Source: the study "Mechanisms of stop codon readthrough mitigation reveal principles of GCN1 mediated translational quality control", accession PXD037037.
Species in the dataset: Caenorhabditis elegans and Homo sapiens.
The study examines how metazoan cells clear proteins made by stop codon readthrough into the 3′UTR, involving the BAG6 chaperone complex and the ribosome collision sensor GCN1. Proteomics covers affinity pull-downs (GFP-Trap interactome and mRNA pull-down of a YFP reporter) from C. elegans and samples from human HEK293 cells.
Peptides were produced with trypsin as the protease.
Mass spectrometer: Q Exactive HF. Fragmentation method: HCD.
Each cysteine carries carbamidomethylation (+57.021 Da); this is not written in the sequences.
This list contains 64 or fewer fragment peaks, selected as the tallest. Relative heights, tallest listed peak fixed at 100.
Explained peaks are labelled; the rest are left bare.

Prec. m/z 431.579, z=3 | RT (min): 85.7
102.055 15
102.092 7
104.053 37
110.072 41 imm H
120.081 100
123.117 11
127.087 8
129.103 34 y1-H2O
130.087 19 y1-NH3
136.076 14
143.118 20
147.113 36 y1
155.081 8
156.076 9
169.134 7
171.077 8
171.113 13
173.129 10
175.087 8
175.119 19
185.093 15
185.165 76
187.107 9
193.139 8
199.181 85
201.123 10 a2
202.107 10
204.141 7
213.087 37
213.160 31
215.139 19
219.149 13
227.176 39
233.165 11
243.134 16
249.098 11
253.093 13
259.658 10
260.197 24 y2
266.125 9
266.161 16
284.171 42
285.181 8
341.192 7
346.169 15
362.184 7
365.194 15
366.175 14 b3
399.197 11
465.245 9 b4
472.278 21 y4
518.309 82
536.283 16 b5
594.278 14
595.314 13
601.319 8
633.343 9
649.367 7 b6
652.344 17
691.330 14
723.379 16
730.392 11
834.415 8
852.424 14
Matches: {"LN(deam)HVAIATPDLK": "strong"}
Modified residues: deamidation on N2
Monoisotopic mass: 1291.7136 Da
Matched intensity: 18%
Cleavages seen: 7 of 11
Protein match: Methylmalonyl-CoA epimerase, mitochondrial (mce-1, G5EEG4)
Residues: 35-46
Taxon: Caenorhabditis elegans
Observed mass: 1291.715 Da
Stretches of unproven order: L1-H3, A7-T8, P9-D10